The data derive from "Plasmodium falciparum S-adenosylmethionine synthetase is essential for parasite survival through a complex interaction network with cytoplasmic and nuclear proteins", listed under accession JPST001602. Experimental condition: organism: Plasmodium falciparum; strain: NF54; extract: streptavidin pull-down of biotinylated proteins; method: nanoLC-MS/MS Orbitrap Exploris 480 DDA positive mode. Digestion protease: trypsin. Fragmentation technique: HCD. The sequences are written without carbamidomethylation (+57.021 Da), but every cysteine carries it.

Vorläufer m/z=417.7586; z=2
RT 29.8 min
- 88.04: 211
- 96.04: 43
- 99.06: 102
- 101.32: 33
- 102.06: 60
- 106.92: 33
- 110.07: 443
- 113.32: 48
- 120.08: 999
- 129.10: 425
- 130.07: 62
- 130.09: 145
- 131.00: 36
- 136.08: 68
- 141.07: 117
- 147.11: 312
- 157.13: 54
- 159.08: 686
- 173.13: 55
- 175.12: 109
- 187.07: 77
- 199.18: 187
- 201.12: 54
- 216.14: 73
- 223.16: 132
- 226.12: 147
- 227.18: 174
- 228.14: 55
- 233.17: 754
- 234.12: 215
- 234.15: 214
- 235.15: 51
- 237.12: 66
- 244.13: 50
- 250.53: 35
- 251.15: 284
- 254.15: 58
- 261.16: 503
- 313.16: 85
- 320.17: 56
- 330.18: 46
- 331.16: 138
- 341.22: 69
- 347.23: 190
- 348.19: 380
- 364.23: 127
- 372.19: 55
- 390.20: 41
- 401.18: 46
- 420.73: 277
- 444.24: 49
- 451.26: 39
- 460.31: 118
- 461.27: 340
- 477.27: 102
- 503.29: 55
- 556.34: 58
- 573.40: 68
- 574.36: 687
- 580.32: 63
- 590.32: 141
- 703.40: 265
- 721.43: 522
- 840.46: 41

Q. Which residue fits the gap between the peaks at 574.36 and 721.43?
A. With a residue mass of 147.07, phenylalanine (F) matches the gap of 147.07.

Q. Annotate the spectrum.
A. 147.11 -> y1, 348.19 -> y3, 461.27 -> y4, 574.36 -> y5, 721.43 -> y6, 261.16 -> b2, 129.10 -> y1-H2O, 130.09 -> y1-NH3, 216.14 -> y2-H2O, 330.18 -> y3-H2O, 331.16 -> y3-NH3, 444.24 -> y4-NH3, 556.34 -> y5-H2O, 233.17 -> a2, 199.18 -> internal LL-CO, 227.18 -> internal LL, 228.14 -> internal LN, 341.22 -> internal LLN, 120.08 -> imm F

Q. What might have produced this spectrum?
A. IFLLNSK, 0.90
Probable co-eluting peptide: DAILHLSLENK (3+), giving 187.07 -> b2, 390.20 -> y3, 590.32 -> y5, 703.40 -> y6, 840.46 -> y7